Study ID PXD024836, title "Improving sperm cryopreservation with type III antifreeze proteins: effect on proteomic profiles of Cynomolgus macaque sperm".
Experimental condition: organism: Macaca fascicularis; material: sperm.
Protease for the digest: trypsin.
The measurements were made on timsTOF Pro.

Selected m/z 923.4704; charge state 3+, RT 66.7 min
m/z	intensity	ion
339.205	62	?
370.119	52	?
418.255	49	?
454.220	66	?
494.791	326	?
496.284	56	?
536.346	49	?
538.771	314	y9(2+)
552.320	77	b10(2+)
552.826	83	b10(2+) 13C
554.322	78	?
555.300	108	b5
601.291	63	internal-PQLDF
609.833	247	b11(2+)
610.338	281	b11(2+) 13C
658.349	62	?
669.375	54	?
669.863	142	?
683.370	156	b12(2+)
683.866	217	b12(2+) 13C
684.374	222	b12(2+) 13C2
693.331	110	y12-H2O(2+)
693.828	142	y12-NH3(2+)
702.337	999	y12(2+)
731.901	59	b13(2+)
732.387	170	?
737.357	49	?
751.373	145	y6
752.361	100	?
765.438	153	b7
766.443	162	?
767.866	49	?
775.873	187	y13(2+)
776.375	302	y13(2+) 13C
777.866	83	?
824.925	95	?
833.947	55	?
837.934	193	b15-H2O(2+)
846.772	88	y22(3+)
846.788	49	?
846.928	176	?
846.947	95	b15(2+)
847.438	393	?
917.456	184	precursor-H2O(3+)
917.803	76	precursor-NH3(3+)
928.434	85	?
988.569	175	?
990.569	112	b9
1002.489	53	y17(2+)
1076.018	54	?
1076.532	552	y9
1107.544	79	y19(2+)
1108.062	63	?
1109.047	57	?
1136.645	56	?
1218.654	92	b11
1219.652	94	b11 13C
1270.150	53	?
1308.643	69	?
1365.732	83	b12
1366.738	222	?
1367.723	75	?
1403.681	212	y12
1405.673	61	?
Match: TEPVKPIPQLDFPTEPLDC(+57.02)LTTTR
ID confidence: good, 90%
Other candidates: none in contention
Modified residues: carbamidomethylation on C19
Molecular formula: C123H198N30O40S
Calculated mass: 2767.4102 Da
Mass error: -7.5 ppm
Share of listed intensity explained: 63%
Bonds covered: 10 of 23
Order taken from the database: T1-E2, P3-K5, P6-I7, P8-Q9, T14-E15, P16-D18, C19-R24